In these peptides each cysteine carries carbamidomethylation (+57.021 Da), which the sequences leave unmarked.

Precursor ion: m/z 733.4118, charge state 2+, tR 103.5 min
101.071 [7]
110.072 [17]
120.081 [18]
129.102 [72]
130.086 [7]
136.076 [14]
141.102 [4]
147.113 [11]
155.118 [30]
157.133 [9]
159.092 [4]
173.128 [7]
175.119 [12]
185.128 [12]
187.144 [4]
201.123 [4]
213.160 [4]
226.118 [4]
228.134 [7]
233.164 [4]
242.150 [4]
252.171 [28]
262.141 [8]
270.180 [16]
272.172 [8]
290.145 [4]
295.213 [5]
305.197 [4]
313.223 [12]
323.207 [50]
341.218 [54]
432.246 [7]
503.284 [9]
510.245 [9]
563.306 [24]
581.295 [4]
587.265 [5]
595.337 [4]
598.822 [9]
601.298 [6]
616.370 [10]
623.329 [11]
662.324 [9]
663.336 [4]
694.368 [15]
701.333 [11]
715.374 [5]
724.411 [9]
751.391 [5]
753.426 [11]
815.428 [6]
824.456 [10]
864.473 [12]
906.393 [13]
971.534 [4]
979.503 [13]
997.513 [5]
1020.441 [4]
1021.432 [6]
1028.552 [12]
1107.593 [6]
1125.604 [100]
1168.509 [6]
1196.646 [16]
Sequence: (+27.99)-IKAPGFAHLAGLDK
Match probability: 85%
Monoisotopic mass: 1464.8089 Da
Share of listed intensity explained: 69%
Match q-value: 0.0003
Neutral mass: 1464.809 Da
Annotated peaks:
101.071 [7] (?)
110.072 [17] (immonium H)
120.081 [18] (immonium F)
129.102 [72] (y1-H2O)
130.086 [7] (y1-NH3)
136.076 [14] (?)
141.102 [4] (?)
147.113 [11] (y1)
155.118 [30] (?)
157.133 [9] (internal LA-CO)
159.092 [4] (?)
173.128 [7] (?)
175.119 [12] (?)
185.128 [12] (internal LA)
187.144 [4] (?)
201.123 [4] (?)
213.160 [4] (?)
226.118 [4] (internal APG)
228.134 [7] (?)
233.164 [4] (?)
242.150 [4] (internal LAG)
252.171 [28] (b2-H2O)
262.141 [8] (y2)
270.180 [16] (b2)
272.172 [8] (?)
290.145 [4] (?)
295.213 [5] (?)
305.197 [4] (?)
313.223 [12] (a3)
323.207 [50] (b3-H2O)
341.218 [54] (b3)
432.246 [7] (y4)
503.284 [9] (y5)
510.245 [9] (internal PGFAH)
563.306 [24] (y11^2)
581.295 [4] (?)
587.265 [5] (?)
595.337 [4] (?)
598.822 [9] (y12^2)
601.298 [6] (?)
616.370 [10] (y6)
623.329 [11] (internal PGFAHL)
662.324 [9] (?)
663.336 [4] (?)
694.368 [15] (?)
701.333 [11] (?)
715.374 [5] (?)
724.411 [9] (p-H2O^2)
751.391 [5] (?)
753.426 [11] (y7)
815.428 [6] (?)
824.456 [10] (y8)
864.473 [12] (?)
906.393 [13] (?)
971.534 [4] (y9)
979.503 [13] (?)
997.513 [5] (?)
1020.441 [4] (?)
1021.432 [6] (?)
1028.552 [12] (y10)
1107.593 [6] (y11-H2O)
1125.604 [100] (y11)
1168.509 [6] (?)
1196.646 [16] (y12)

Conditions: The material is from Mus musculus. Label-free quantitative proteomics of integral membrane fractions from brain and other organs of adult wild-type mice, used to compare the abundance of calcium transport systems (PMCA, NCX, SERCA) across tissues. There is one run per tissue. Sample conditions: genotype: wild type; material: heart; extract: integral membrane fraction (carbonate-extracted); time: adult. For digestion, trypsin was used.